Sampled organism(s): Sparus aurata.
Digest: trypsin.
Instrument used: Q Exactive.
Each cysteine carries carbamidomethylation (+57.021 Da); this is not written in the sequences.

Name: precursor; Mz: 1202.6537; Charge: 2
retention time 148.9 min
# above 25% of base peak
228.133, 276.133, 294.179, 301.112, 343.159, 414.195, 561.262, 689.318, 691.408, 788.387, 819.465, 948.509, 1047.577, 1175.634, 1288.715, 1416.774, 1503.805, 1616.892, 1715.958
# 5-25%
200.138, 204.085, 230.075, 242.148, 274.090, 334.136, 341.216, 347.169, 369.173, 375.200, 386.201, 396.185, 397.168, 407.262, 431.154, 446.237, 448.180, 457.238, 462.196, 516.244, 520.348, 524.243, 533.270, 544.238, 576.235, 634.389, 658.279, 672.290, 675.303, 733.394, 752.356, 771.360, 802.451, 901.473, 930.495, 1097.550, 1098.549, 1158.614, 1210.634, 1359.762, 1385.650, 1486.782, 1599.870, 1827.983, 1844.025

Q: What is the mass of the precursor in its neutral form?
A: Mass (neutral) 2403.293 Da, computed as (m/z − 1.00728) × 2.

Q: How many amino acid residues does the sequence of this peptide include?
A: It has 22 residues.

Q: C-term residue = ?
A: Lysine (K).

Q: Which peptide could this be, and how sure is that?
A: LNDAFQVLSGALQVEQGNLLFK, probability 0.90

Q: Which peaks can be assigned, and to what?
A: [(294.179, "y2"), (407.262, "y3"), (520.348, "y4"), (634.389, "y5"), (691.408, "y6"), (819.465, "y7"), (948.509, "y8"), (1047.577, "y9"), (1175.634, "y10"), (1288.715, "y11"), (1359.762, "y12"), (1416.774, "y13"), (1503.805, "y14"), (1616.892, "y15"), (1715.958, "y16"), (1844.025, "y17"), (228.133, "b2"), (343.159, "b3"), (414.195, "b4"), (561.262, "b5"), (689.318, "b6"), (788.387, "b7"), (901.473, "b8"), (930.495, "y8-H2O"), (1158.614, "y10-NH3"), (1486.782, "y14-NH3"), (1599.870, "y15-NH3"), (396.185, "b4-H2O"), (397.168, "b4-NH3"), (544.238, "b5-NH3"), (672.290, "b6-NH3"), (771.360, "b7-NH3"), (1098.549, "b11-H2O"), (200.138, "a2"), (386.201, "a4"), (533.270, "a5"), (230.075, "internal ND"), (242.148, "internal LQ"), (276.133, "internal FQ"), (301.112, "internal NDA"), (334.136, "internal DAF"), (341.216, "internal QVL"), (347.169, "internal AFQ"), (375.200, "internal FQV"), (446.237, "internal AFQV"), (448.180, "internal NDAF"), (462.196, "internal DAFQ")]

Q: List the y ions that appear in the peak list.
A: y2, y3, y4, y5, y6, y7, y8, y9, y10, y11, y12, y13, y14, y15, y16 and y17.

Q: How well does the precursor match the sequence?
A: The calculated value is m/z 1202.6472, and the resulting error is +5.4 ppm.

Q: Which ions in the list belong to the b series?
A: b2, b3, b4, b5, b6, b7 and b8.

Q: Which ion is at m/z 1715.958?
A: Identity of m/z 1715.958: y16 - the last 16 residues (VLSGALQVEQGNLLFK), charge 1+.